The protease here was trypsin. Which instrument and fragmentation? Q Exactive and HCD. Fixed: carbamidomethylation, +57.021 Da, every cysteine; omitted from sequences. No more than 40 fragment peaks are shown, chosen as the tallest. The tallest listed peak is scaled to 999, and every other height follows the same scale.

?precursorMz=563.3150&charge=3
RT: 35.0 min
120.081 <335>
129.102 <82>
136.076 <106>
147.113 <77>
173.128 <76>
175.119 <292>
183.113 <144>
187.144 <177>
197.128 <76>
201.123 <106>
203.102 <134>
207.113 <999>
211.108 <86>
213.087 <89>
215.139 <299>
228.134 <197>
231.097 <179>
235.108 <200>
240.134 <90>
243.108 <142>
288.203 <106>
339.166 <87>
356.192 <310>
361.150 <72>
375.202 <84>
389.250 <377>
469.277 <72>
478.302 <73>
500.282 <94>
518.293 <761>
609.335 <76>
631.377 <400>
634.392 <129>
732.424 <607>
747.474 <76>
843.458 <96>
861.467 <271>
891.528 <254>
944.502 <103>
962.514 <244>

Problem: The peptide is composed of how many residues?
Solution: 15 residues in total.

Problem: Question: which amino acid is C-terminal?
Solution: The residue is arginine (R).

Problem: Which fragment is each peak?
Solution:
173.128 → int TV-CO
175.119 → y1
183.113 → int TV-H2O
187.144 → int TL-CO
197.128 → int TL-H2O
201.123 → int TV
203.102 → int TE-CO
211.108 → b2-NH3
213.087 → int TE-H2O
215.139 → int TL
228.134 → b2
231.097 → int TE
243.108 → int NQ
288.203 → y2
339.166 → b3-NH3
356.192 → b3
389.250 → y3
469.277 → b4
500.282 → y4-H2O
518.293 → y4
609.335 → b6-H2O
631.377 → y5
732.424 → y6
843.458 → y7-H2O
861.467 → y7
944.502 → y8-H2O
962.514 → y8

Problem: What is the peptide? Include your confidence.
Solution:
* LNQIGTVTETLETIR (firm)